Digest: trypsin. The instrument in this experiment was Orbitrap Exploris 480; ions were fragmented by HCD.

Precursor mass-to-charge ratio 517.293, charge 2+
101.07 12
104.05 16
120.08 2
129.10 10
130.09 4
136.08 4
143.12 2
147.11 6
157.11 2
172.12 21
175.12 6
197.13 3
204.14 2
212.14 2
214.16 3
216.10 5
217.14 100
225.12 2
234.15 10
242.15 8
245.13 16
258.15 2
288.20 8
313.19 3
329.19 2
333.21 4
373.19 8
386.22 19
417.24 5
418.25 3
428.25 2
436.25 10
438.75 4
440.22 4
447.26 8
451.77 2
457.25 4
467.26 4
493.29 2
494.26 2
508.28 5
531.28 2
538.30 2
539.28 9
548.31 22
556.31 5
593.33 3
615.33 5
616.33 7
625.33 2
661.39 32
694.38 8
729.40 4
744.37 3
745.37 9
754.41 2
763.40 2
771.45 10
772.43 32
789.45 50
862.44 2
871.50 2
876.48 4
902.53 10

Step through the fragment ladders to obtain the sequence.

In neutral form, the 2+ precursor at m/z 517.293 has a mass of 1032.571 Da.

The y ions, taken from the C-terminus, build up from water plus a proton (19.018):
y1 147.11: +128.09 = K
y2 234.15: +87.04 = S
y3 333.21: +99.06 = V
y4 447.26: +114.05 = N
y5 548.31: +101.05 = T
y6 661.39: +113.08 = L/I
y7 789.45: +128.06 = Q
y8 902.53: +113.08 = L/I
What is left from the last y ion to MH+: 131.05 = M

Reading from the N-terminal end, the b series starts at a proton (1.007):
b2 245.13: +244.12 = a gap, perhaps F + P, or L/I + M
b3 373.19: +128.06 = Q

The peptide matched here is MIQLTNVSK; its mass is calculated as 1032.564 Da. Note that the steps do not separate L from I.

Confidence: 99%
Peaks accounted for: {"101.07": "imm Q", "104.05": "imm M", "129.10": "y1-H2O", "130.09": "y1-NH3", "147.11": "y1", "214.16": "internal-IQ-CO", "216.10": "internal-TN", "217.14": "a2", "234.15": "y2", "242.15": "internal-IQ", "245.13": "b2", "329.19": "internal-LTN", "333.21": "y3", "373.19": "b3", "386.22": "y7-H2O²⁺", "428.25": "internal-LTNV", "447.26": "y4", "451.77": "y8²⁺", "457.25": "internal-QLTN", "531.28": "y5-NH3", "548.31": "y5", "661.39": "y6", "771.45": "y7-H2O", "772.43": "y7-NH3", "789.45": "y7", "902.53": "y8"}